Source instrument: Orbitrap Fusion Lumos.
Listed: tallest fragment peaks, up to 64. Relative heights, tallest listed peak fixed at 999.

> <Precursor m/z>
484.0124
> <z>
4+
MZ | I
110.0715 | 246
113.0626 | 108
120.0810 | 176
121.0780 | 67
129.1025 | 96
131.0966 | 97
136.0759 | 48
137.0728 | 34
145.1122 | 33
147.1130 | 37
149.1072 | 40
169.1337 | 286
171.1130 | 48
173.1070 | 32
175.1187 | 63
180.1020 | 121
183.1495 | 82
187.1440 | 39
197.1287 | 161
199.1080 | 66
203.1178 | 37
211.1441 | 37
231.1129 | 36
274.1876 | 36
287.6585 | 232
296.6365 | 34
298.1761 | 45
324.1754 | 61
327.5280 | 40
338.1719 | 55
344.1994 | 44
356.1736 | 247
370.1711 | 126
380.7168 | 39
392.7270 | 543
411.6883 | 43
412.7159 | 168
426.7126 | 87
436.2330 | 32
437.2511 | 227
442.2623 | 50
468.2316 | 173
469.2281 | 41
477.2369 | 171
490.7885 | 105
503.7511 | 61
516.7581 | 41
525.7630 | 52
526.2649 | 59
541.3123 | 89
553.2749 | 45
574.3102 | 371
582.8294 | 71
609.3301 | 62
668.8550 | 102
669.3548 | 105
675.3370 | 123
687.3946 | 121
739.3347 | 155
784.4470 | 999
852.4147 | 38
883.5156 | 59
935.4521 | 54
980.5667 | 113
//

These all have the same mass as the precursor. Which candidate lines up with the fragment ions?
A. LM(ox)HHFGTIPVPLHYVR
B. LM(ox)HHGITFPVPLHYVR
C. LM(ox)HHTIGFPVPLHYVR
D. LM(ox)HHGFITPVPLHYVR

D, that is, LM(ox)HHGFITPVPLHYVR.

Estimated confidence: 99%
Identified fragments: y6 = 784.45, y6++ = 392.73, y4 = 574.31, H immonium = 110.07, y4++ = 287.66, y3 = 437.25, F immonium = 120.08, b8-H2O++ = 468.23, b8++ = 477.24, b2-CH4SO = 197.13, b6 = 739.33, b6++ = 370.17, b6-CH4SO = 675.34, y5 = 687.39, y8 = 980.57, y8++ = 490.79, y9++ = 541.31, b7++ = 426.71, internal-PL-CO = 183.15, internal-TP = 199.11, y1 = 175.12, y7 = 883.52, b9++ isotope = 526.26, b8-H2O = 935.45, b9++ = 525.76, y7++ = 442.26, internal-TP-CO = 171.11, Y immonium = 136.08, internal-TPV = 298.18, y5++ = 344.20, b9-H2O++ = 516.76, y8+++ = 327.53, b7 = 852.41, internal-PL = 211.14, y2 = 274.19, b5++ = 296.64